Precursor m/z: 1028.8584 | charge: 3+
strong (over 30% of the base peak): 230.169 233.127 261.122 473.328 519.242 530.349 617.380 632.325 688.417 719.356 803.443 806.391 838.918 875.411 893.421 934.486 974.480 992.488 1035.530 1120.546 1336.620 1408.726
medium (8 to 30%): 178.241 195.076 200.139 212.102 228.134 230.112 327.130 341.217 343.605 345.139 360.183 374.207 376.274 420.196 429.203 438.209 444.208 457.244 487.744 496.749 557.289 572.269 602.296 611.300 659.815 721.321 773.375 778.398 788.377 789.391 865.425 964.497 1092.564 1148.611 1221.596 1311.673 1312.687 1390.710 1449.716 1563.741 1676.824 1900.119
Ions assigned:
mz,ion
376.274,y1 +K[TMT6plex]
473.328,y2 +P
530.349,y3 +G
617.380,y4 +S
688.417,y5 +A
803.443,y6 +D
934.486,y7 +M
1035.530,y8 +T
1148.611,y9 +L
1311.673,y10 +Y
1408.726,y11 +P
519.242,b2 +[TMT6plex]-C[Carbamidomethyl]E
632.325,b3 +L
719.356,b4 +S
806.391,b5 +S
893.421,b6 +S
992.488,b7 +V
1120.546,b8 +Q
1221.596,b9 +T
1336.620,b10 +D
1449.716,b11 +I
1563.741,b12 +N
1676.824,b13 +L
1390.710,y11-H2O
788.377,b5-H2O
875.411,b6-H2O
974.480,b7-H2O
778.398,a5
865.425,a6
964.497,a7
200.139,int(VQ-CO)
212.102,int(QT-H2O)
228.134,int(VQ)
230.112,int(QT)
233.127,int(PY-CO)
261.122,int(PY)
327.130,int(QTD-H2O)
341.217,int(INL)
345.139,int(QTD)
374.207,int(LPY)
444.208,int(VQTD)
721.321,int(PYLTMD)
230.169,cleaved tag
1312.687,y10 isotope
Best candidate: [TMT6plex]-C[Carbamidomethyl]ELSSSVQTDINLPYLTMDASGPK[TMT6plex]
Estimated probability: 0.99
Intensity explained: 85%; Backbone bonds with an ion: 22 of 23

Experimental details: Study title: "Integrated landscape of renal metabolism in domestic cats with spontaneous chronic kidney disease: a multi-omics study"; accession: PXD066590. Origin (species): Felis catus. Sample details: material: kidney cortex. The peptides result from digestion with trypsin. Measurements were performed with Orbitrap Fusion Lumos as the instrument.